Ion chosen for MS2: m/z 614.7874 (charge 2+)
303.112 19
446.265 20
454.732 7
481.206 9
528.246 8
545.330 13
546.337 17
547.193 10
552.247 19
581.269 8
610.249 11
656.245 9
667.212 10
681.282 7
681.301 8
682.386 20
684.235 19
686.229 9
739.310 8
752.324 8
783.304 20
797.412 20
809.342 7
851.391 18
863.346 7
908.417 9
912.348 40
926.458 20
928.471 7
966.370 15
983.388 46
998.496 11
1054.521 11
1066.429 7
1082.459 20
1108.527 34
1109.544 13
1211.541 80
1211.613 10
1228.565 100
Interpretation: C(pam)GAEDHVEAVK [firm]
Mass error: +4.0 ppm; Matched intensity: 55%; Bonds covered: 9 of 10; Source protein: Alanyl-tRNA editing protein Aarsd1 (AARSD1, Q9BTE6); Protein positions: 266-276; Neutral mass: 1227.560 Da
Explained peaks:
303.112	b3
446.265	y4
454.732	y8-H2O++
481.206	internal-EDHV
545.330	y5
547.193	b5
656.245	a6
682.386	y6
684.235	b6
783.304	b7
797.412	y7
912.348	b8
926.458	y8
983.388	b9
1054.521	y10
1082.459	b10
1228.565	precursor

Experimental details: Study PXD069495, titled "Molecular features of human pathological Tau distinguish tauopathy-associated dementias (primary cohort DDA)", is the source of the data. Source organism: Homo sapiens. Experimental condition: material: cerebral cortex; clinical group: chronic traumatic encephalopathy; extract: sarkosyl-insoluble fraction. Proteins were cut into peptides with trypsin. Recorded on timsTOF Pro.